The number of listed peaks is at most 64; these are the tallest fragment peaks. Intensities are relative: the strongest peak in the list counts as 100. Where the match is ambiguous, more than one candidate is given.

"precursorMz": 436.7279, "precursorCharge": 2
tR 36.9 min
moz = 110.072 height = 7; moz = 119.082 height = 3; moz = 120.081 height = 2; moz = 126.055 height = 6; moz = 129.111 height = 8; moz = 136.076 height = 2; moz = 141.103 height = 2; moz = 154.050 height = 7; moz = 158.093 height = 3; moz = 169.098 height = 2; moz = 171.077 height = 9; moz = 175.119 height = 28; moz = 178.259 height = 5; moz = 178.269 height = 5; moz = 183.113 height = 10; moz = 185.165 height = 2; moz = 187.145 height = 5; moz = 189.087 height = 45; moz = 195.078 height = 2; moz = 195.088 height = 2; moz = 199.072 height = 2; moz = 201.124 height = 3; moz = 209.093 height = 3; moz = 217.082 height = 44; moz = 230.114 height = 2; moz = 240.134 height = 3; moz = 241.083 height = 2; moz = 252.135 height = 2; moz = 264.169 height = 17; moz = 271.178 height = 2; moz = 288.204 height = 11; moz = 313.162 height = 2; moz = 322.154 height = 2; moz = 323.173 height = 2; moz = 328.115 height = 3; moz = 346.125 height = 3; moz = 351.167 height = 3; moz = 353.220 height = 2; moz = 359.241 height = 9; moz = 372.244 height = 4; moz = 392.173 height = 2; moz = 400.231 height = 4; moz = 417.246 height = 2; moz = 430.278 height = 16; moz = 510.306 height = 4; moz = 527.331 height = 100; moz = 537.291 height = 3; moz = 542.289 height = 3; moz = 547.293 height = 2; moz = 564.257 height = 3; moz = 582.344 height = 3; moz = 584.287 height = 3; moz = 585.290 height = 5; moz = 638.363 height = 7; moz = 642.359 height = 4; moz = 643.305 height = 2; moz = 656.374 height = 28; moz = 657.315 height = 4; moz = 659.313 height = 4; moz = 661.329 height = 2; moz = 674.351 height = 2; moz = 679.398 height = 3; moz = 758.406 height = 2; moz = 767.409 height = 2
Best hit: SEEPAAIR
Est. probability: 99%
PTMs: none | Chemical formula: C36H61N11O14 | Monoisotopic mass: 871.4399 Da | Matched intensity: 69% | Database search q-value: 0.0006 | Residues whose order the peaks leave open: S1-E2
Ion assignments:
moz = 110.072 height = 7 ann = n/a; moz = 119.082 height = 3 ann = n/a; moz = 120.081 height = 2 ann = n/a; moz = 126.055 height = 6 ann = n/a; moz = 129.111 height = 8 ann = n/a; moz = 136.076 height = 2 ann = n/a; moz = 141.103 height = 2 ann = internal PA-CO; moz = 154.050 height = 7 ann = n/a; moz = 158.093 height = 3 ann = y1-NH3; moz = 169.098 height = 2 ann = internal PA; moz = 171.077 height = 9 ann = n/a; moz = 175.119 height = 28 ann = y1; moz = 178.259 height = 5 ann = n/a; moz = 178.269 height = 5 ann = n/a; moz = 183.113 height = 10 ann = n/a; moz = 185.165 height = 2 ann = n/a; moz = 187.145 height = 5 ann = n/a; moz = 189.087 height = 45 ann = a2; moz = 195.078 height = 2 ann = n/a; moz = 195.088 height = 2 ann = n/a; moz = 199.072 height = 2 ann = b2-H2O; moz = 201.124 height = 3 ann = n/a; moz = 209.093 height = 3 ann = n/a; moz = 217.082 height = 44 ann = b2; moz = 230.114 height = 2 ann = n/a; moz = 240.134 height = 3 ann = internal PAA; moz = 241.083 height = 2 ann = n/a; moz = 252.135 height = 2 ann = n/a; moz = 264.169 height = 17 ann = y5 2+; moz = 271.178 height = 2 ann = y2-NH3; moz = 288.204 height = 11 ann = y2; moz = 313.162 height = 2 ann = n/a; moz = 322.154 height = 2 ann = n/a; moz = 323.173 height = 2 ann = n/a; moz = 328.115 height = 3 ann = b3-H2O; moz = 346.125 height = 3 ann = b3; moz = 351.167 height = 3 ann = n/a; moz = 353.220 height = 2 ann = internal PAAI; moz = 359.241 height = 9 ann = y3; moz = 372.244 height = 4 ann = n/a; moz = 392.173 height = 2 ann = n/a; moz = 400.231 height = 4 ann = n/a; moz = 417.246 height = 2 ann = n/a; moz = 430.278 height = 16 ann = y4; moz = 510.306 height = 4 ann = y5-NH3; moz = 527.331 height = 100 ann = y5; moz = 537.291 height = 3 ann = n/a; moz = 542.289 height = 3 ann = n/a; moz = 547.293 height = 2 ann = n/a; moz = 564.257 height = 3 ann = n/a; moz = 582.344 height = 3 ann = n/a; moz = 584.287 height = 3 ann = n/a; moz = 585.290 height = 5 ann = n/a; moz = 638.363 height = 7 ann = y6-H2O; moz = 642.359 height = 4 ann = n/a; moz = 643.305 height = 2 ann = n/a; moz = 656.374 height = 28 ann = y6; moz = 657.315 height = 4 ann = n/a; moz = 659.313 height = 4 ann = n/a; moz = 661.329 height = 2 ann = n/a; moz = 674.351 height = 2 ann = n/a; moz = 679.398 height = 3 ann = n/a; moz = 758.406 height = 2 ann = n/a; moz = 767.409 height = 2 ann = y7-H2O

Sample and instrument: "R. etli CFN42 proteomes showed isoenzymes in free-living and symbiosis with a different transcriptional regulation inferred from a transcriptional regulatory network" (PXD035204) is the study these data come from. The sample material stems from Rhizobium etli CFN 42. Sample details: strain: CFN42; material: free-living cells; setting: free-living culture; time: 6 h growth; medium: minimal medium with ammonium chloride and succinate. enzyme=trypsin. The mass spectrometer used was LTQ, with HCD as the fragmentation method.